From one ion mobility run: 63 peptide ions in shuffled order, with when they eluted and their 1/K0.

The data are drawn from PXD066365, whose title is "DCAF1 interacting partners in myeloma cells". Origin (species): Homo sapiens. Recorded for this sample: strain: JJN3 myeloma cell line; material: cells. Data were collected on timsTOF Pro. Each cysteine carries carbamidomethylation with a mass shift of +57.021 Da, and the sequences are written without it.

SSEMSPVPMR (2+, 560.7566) RT 47.5 min; 1/K0 = 0.844
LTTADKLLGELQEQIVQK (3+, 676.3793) RT 98.1 min; 1/K0 = 0.859
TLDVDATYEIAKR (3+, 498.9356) RT 61.9 min; 1/K0 = 0.795
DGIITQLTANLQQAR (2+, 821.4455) RT 96.8 min; 1/K0 = 1.039
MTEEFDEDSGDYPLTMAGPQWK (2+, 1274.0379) RT 95.6 min; 1/K0 = 1.247
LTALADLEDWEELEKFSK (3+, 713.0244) RT 103.2 min; 1/K0 = 0.929
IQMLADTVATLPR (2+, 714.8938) RT 85.9 min; 1/K0 = 0.985
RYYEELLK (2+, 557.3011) RT 52.8 min; 1/K0 = 0.885
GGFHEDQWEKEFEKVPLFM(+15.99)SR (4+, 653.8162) RT 96.2 min; 1/K0 = 0.881
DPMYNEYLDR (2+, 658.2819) RT 68.0 min; 1/K0 = 0.914
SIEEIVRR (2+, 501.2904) RT 41.8 min; 1/K0 = 0.817
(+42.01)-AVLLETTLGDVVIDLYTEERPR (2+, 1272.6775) RT 119.1 min; 1/K0 = 1.403
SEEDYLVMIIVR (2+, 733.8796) RT 104.2 min; 1/K0 = 1.034
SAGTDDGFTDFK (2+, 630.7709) RT 56.9 min; 1/K0 = 0.898
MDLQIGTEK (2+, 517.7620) RT 54.4 min; 1/K0 = 0.843
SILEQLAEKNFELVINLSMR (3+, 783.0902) RT 115.4 min; 1/K0 = 1.025
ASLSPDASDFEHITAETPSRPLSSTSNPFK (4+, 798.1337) RT 88.1 min; 1/K0 = 0.893
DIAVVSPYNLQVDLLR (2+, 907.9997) RT 105.7 min; 1/K0 = 1.109
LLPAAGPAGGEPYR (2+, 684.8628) RT 57.9 min; 1/K0 = 0.950
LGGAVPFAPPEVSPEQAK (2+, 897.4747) RT 81.7 min; 1/K0 = 1.072
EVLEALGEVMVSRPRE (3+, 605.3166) RT 87.5 min; 1/K0 = 0.905
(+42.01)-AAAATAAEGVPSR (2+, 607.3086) RT 56.8 min; 1/K0 = 0.936
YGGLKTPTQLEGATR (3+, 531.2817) RT 53.8 min; 1/K0 = 0.771
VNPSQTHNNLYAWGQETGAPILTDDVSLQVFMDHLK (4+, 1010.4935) RT 108.8 min; 1/K0 = 1.103
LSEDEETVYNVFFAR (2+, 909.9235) RT 100.1 min; 1/K0 = 1.038
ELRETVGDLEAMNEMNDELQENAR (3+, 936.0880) RT 90.3 min; 1/K0 = 0.964
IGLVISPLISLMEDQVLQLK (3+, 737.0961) RT 118.9 min; 1/K0 = 0.945
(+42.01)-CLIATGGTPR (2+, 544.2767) RT 43.1 min; 1/K0 = 0.857
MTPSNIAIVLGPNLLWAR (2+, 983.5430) RT 109.8 min; 1/K0 = 1.154
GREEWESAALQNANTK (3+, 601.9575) RT 52.0 min; 1/K0 = 0.866
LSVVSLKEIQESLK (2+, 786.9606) RT 88.6 min; 1/K0 = 1.109
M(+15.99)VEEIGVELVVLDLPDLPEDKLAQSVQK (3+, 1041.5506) RT 110.2 min; 1/K0 = 1.078
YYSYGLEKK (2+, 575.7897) RT 38.9 min; 1/K0 = 0.912
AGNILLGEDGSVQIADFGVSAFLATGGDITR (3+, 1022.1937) RT 118.5 min; 1/K0 = 1.194
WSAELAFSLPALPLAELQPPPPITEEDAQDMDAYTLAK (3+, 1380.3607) RT 118.0 min; 1/K0 = 1.202
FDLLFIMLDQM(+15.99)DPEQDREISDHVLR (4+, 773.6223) RT 107.9 min; 1/K0 = 0.970
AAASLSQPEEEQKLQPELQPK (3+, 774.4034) RT 61.7 min; 1/K0 = 0.987
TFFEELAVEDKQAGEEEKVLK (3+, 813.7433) RT 87.0 min; 1/K0 = 1.020
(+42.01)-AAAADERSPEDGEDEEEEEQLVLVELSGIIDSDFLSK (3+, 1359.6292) RT 118.9 min; 1/K0 = 1.226
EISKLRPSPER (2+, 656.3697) RT 94.8 min; 1/K0 = 0.928
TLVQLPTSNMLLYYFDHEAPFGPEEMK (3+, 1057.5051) RT 112.5 min; 1/K0 = 1.155
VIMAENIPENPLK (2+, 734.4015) RT 79.5 min; 1/K0 = 0.994
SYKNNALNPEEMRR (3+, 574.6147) RT 38.6 min; 1/K0 = 0.847
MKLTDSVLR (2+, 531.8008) RT 51.8 min; 1/K0 = 0.849
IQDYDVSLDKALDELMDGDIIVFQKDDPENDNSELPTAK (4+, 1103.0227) RT 113.3 min; 1/K0 = 1.166
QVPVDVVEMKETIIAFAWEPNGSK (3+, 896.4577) RT 107.3 min; 1/K0 = 0.971
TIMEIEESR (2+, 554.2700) RT 52.3 min; 1/K0 = 0.855
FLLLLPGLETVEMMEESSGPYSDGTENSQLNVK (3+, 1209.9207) RT 116.7 min; 1/K0 = 1.124
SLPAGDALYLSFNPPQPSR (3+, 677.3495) RT 95.3 min; 1/K0 = 0.841
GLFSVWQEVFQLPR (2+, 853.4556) RT 115.0 min; 1/K0 = 1.084
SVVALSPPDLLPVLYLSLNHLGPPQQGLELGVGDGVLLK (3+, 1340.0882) RT 118.7 min; 1/K0 = 1.308
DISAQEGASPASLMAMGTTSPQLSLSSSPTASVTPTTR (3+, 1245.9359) RT 100.9 min; 1/K0 = 1.186
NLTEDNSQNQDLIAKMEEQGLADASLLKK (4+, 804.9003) RT 99.6 min; 1/K0 = 0.995
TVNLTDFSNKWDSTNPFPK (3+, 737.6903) RT 92.1 min; 1/K0 = 0.893
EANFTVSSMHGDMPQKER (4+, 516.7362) RT 49.3 min; 1/K0 = 0.810
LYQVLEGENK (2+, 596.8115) RT 52.8 min; 1/K0 = 0.890
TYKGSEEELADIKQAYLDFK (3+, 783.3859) RT 88.7 min; 1/K0 = 1.025
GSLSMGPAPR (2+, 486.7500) RT 41.2 min; 1/K0 = 0.805
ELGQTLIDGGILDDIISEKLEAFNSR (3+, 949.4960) RT 113.1 min; 1/K0 = 1.052
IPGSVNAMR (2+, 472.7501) RT 41.5 min; 1/K0 = 0.788
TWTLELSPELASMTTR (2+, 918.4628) RT 101.5 min; 1/K0 = 1.113
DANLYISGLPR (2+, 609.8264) RT 78.7 min; 1/K0 = 0.893
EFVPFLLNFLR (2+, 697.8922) RT 115.8 min; 1/K0 = 0.989